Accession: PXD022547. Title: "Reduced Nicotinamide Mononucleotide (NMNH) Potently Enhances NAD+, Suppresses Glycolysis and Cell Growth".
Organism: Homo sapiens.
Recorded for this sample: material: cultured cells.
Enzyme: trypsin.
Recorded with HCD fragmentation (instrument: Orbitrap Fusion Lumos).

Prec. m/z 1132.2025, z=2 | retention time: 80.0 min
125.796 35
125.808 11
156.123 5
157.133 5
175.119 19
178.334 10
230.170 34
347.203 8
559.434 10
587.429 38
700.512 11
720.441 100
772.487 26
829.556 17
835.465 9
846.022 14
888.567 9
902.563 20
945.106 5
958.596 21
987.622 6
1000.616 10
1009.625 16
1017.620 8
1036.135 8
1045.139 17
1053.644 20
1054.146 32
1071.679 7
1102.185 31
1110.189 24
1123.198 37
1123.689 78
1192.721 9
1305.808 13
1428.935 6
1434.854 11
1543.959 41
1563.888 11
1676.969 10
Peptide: [TMT6plex]-K[TMT6plex]IEEIK[TMT6plex]DFLLTAR
Estimated confidence: very strong, 99%
Alternative assignments: n/a
Calculated monoisotopic mass: 2262.3920 Da | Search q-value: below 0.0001 | Observed mass: 2262.390 Da
Fragment annotation: 720.441 is y(6)+, 1123.689 is precursor-NH3++, 1543.959 is b(7)+, 587.429 is b(1)+, 1123.198 is precursor-H2O++, 230.170 is cleaved tag, 772.487 is b(7)++, 958.596 is b(4)+, 902.563 is b(9)++, 175.119 is y(1)+, 829.556 is b(3)+, 1045.139 is b(12)++, 1009.625 is b(11)++, 846.022 is b(8)++, 1305.808 is y(9)+, 1434.854 is y(10)+, 1563.888 is y(11)+, 700.512 is b(2)+, 1676.969 is y(12)+, 559.434 is a(1)+, 1000.616 is b(11)-H2O++, 1192.721 is y(8)+, 835.465 is y(7)+, 1036.135 is b(12)-H2O++, 347.203 is y(3)+, 1071.679 is b(5)+, 1428.935 is b(6)+